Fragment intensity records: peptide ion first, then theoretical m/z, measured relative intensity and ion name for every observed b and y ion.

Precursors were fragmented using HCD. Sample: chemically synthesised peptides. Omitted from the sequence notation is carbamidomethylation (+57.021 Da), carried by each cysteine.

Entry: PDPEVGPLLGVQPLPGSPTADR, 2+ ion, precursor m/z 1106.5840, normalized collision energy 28
m/z: 175.119 int: 115 annotation: y1
m/z: 213.087 int: 110 annotation: b2
m/z: 290.146 int: 24 annotation: y2
m/z: 310.140 int: 27 annotation: b3
m/z: 361.183 int: 23 annotation: y3
m/z: 439.182 int: 307 annotation: b4
m/z: 538.251 int: 388 annotation: b5
m/z: 559.283 int: 197 annotation: y5
m/z: 595.272 int: 237 annotation: b6
m/z: 646.315 int: 37 annotation: y6
m/z: 703.337 int: 44 annotation: y7
m/z: 800.390 int: 782 annotation: y8
m/z: 805.409 int: 132 annotation: b8
m/z: 809.452 int: 149 annotation: y16^2
m/z: 837.962 int: 155 annotation: y17^2
m/z: 887.497 int: 58 annotation: y18^2
m/z: 913.474 int: 35 annotation: y9
m/z: 918.493 int: 327 annotation: b9
m/z: 975.515 int: 76 annotation: b10
m/z: 1000.544 int: 999 annotation: y20^2
m/z: 1010.527 int: 804 annotation: y10
m/z: 1058.058 int: 21 annotation: y21^2
m/z: 1074.583 int: 181 annotation: b11
m/z: 1138.585 int: 341 annotation: y11
m/z: 1202.642 int: 230 annotation: b12
m/z: 1237.654 int: 128 annotation: y12
m/z: 1294.675 int: 711 annotation: y13
m/z: 1407.759 int: 190 annotation: y14
m/z: 1412.778 int: 175 annotation: b14
m/z: 1520.843 int: 35 annotation: y15
m/z: 1566.853 int: 17 annotation: b16
m/z: 1617.896 int: 272 annotation: y16
m/z: 1653.885 int: 35 annotation: b17
m/z: 1674.917 int: 474 annotation: y17
m/z: 1773.986 int: 83 annotation: y18

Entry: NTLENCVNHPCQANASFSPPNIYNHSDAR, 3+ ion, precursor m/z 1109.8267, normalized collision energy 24
m/z: 246.156 int: 235 annotation: y2
m/z: 642.310 int: 999 annotation: y11^2
m/z: 685.826 int: 129 annotation: y12^2
m/z: 699.317 int: 44 annotation: y6
m/z: 759.360 int: 43 annotation: y13^2
m/z: 826.849 int: 43 annotation: b14^2
m/z: 862.367 int: 194 annotation: b15^2
m/z: 862.380 int: 194 annotation: y7
m/z: 1022.934 int: 114 annotation: b18^2
m/z: 1082.468 int: 125 annotation: b9
m/z: 1123.506 int: 177 annotation: y20^2
m/z: 1186.560 int: 121 annotation: y10
m/z: 1192.035 int: 47 annotation: y21^2
m/z: 1249.057 int: 80 annotation: y22^2
m/z: 1283.613 int: 411 annotation: y11
m/z: 1370.645 int: 114 annotation: y12
m/z: 1435.628 int: 92 annotation: y25^2
m/z: 1500.149 int: 50 annotation: y26^2
m/z: 1541.662 int: 132 annotation: b27^2

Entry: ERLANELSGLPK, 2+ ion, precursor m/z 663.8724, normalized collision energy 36
m/z: 147.113 int: 199 annotation: y1
m/z: 244.166 int: 999 annotation: y2
m/z: 286.151 int: 31 annotation: b2
m/z: 357.182 int: 47 annotation: b6^2
m/z: 357.250 int: 27 annotation: y3
m/z: 399.235 int: 7 annotation: b3
m/z: 414.271 int: 21 annotation: y4
m/z: 457.241 int: 12 annotation: b8^2
m/z: 470.272 int: 15 annotation: b4
m/z: 485.751 int: 7 annotation: b9^2
m/z: 501.303 int: 19 annotation: y5
m/z: 584.315 int: 36 annotation: b5
m/z: 599.351 int: 23 annotation: y11^2
m/z: 614.387 int: 13 annotation: y6
m/z: 713.358 int: 195 annotation: b6
m/z: 826.442 int: 51 annotation: b7
m/z: 857.473 int: 6 annotation: y8
m/z: 913.474 int: 39 annotation: b8
m/z: 928.510 int: 14 annotation: y9
m/z: 970.495 int: 565 annotation: b9
m/z: 1041.594 int: 12 annotation: y10
m/z: 1083.579 int: 430 annotation: b10

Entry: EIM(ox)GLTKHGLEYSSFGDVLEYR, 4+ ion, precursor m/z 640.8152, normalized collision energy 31
m/z: 175.119 int: 110 annotation: y1
m/z: 243.134 int: 90 annotation: b2
m/z: 290.658 int: 83 annotation: y4^2
m/z: 338.182 int: 436 annotation: y2
m/z: 340.192 int: 36 annotation: y5^2
m/z: 390.169 int: 40 annotation: b3
m/z: 409.213 int: 9 annotation: b11^3
m/z: 447.191 int: 17 annotation: b4
m/z: 467.225 int: 554 annotation: y3
m/z: 492.253 int: 18 annotation: b9^2
m/z: 499.751 int: 17 annotation: y8^2
m/z: 543.267 int: 17 annotation: y9^2
m/z: 548.795 int: 13 annotation: b10^2
m/z: 560.275 int: 30 annotation: b5
m/z: 580.309 int: 999 annotation: y4
m/z: 591.281 int: 11 annotation: y15^3
m/z: 613.316 int: 54 annotation: b11^2
m/z: 661.323 int: 27 annotation: b6
m/z: 679.377 int: 228 annotation: y5
m/z: 694.848 int: 38 annotation: b12^2
m/z: 724.364 int: 11 annotation: y19^3
m/z: 738.364 int: 49 annotation: b13^2
m/z: 773.376 int: 155 annotation: y20^3
m/z: 781.880 int: 76 annotation: b14^2
m/z: 789.417 int: 17 annotation: b7
m/z: 794.404 int: 129 annotation: y6
m/z: 851.426 int: 291 annotation: y7
m/z: 883.925 int: 18 annotation: b16^2
m/z: 941.438 int: 288 annotation: b17^2
m/z: 950.465 int: 10 annotation: y16^2
m/z: 983.498 int: 11 annotation: b9
m/z: 990.972 int: 16 annotation: b18^2
m/z: 998.494 int: 31 annotation: y8
m/z: 1085.526 int: 12 annotation: y9
m/z: 1096.582 int: 17 annotation: b10
m/z: 1225.625 int: 19 annotation: b11
m/z: 1388.688 int: 10 annotation: b12

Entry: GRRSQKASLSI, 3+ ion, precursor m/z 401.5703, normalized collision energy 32
m/z: 132.102 int: 743 annotation: y1
m/z: 185.619 int: 19 annotation: b3^2
m/z: 214.130 int: 23 annotation: b2
m/z: 219.134 int: 507 annotation: y2
m/z: 229.135 int: 15 annotation: b4^2
m/z: 293.164 int: 51 annotation: b5^2
m/z: 357.212 int: 120 annotation: b6^2
m/z: 392.730 int: 120 annotation: b7^2
m/z: 436.246 int: 518 annotation: b8^2
m/z: 457.263 int: 212 annotation: b4
m/z: 492.789 int: 596 annotation: b9^2
m/z: 536.305 int: 999 annotation: b10^2
m/z: 585.322 int: 138 annotation: b5
m/z: 713.417 int: 17 annotation: b6
m/z: 784.454 int: 27 annotation: b7
m/z: 871.486 int: 39 annotation: b8

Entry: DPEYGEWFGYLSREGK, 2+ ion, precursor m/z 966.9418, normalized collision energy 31
m/z: 147.113 int: 19 annotation: y1
m/z: 204.134 int: 78 annotation: y2
m/z: 213.087 int: 303 annotation: b2
m/z: 333.177 int: 47 annotation: y3
m/z: 342.130 int: 999 annotation: b3
m/z: 489.278 int: 99 annotation: y4
m/z: 505.193 int: 179 annotation: b4
m/z: 528.777 int: 19 annotation: y9^2
m/z: 562.214 int: 188 annotation: b5
m/z: 576.310 int: 274 annotation: y5
m/z: 621.817 int: 53 annotation: y10^2
m/z: 686.338 int: 23 annotation: y11^2
m/z: 689.394 int: 307 annotation: y6
m/z: 691.257 int: 331 annotation: b6
m/z: 714.849 int: 72 annotation: y12^2
m/z: 796.381 int: 268 annotation: y13^2
m/z: 852.457 int: 192 annotation: y7
m/z: 860.902 int: 35 annotation: y14^2
m/z: 877.336 int: 160 annotation: b7
m/z: 1024.405 int: 111 annotation: b8
m/z: 1056.547 int: 722 annotation: y9
m/z: 1081.426 int: 21 annotation: b9
m/z: 1242.627 int: 546 annotation: y10
m/z: 1371.669 int: 126 annotation: y11
m/z: 1428.691 int: 451 annotation: y12
m/z: 1591.754 int: 112 annotation: y13

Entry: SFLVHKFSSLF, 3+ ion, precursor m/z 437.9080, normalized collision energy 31
m/z: 166.086 int: 999 annotation: y1
m/z: 235.108 int: 435 annotation: b2
m/z: 279.170 int: 55 annotation: y2
m/z: 348.192 int: 149 annotation: b3
m/z: 433.232 int: 75 annotation: y7^2
m/z: 447.260 int: 12 annotation: b4
m/z: 473.761 int: 9 annotation: b8^2
m/z: 482.766 int: 39 annotation: y8^2
m/z: 539.308 int: 31 annotation: y9^2
m/z: 584.319 int: 54 annotation: b5
m/z: 712.414 int: 58 annotation: b6
m/z: 728.398 int: 45 annotation: y6
m/z: 859.482 int: 27 annotation: b7
m/z: 865.457 int: 52 annotation: y7
m/z: 946.515 int: 13 annotation: b8
m/z: 964.525 int: 7 annotation: y8
m/z: 1033.547 int: 10 annotation: b9

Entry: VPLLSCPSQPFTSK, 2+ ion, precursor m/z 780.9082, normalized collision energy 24
m/z: 147.113 int: 37 annotation: y1
m/z: 197.128 int: 226 annotation: b2
m/z: 234.145 int: 124 annotation: y2
m/z: 310.213 int: 329 annotation: b3
m/z: 335.193 int: 116 annotation: y3
m/z: 423.297 int: 328 annotation: b4
m/z: 446.232 int: 7 annotation: y8^2
m/z: 482.261 int: 20 annotation: y4
m/z: 510.329 int: 158 annotation: b5
m/z: 526.247 int: 31 annotation: y9^2
m/z: 569.763 int: 16 annotation: y10^2
m/z: 579.314 int: 450 annotation: y5
m/z: 626.306 int: 36 annotation: y11^2
m/z: 670.359 int: 196 annotation: b6
m/z: 682.848 int: 67 annotation: y12^2
m/z: 707.372 int: 20 annotation: y6
m/z: 731.374 int: 999 annotation: y13^2
m/z: 767.412 int: 7 annotation: b7
m/z: 794.404 int: 32 annotation: y7
m/z: 854.444 int: 18 annotation: b8
m/z: 891.457 int: 532 annotation: y8
m/z: 982.503 int: 169 annotation: b9
m/z: 1051.488 int: 237 annotation: y9
m/z: 1079.555 int: 5 annotation: b10
m/z: 1138.520 int: 503 annotation: y10
m/z: 1226.624 int: 28 annotation: b11
m/z: 1251.604 int: 210 annotation: y11
m/z: 1327.672 int: 28 annotation: b12
m/z: 1364.688 int: 120 annotation: y12
m/z: 1414.703 int: 12 annotation: b13
m/z: 1461.741 int: 12 annotation: y13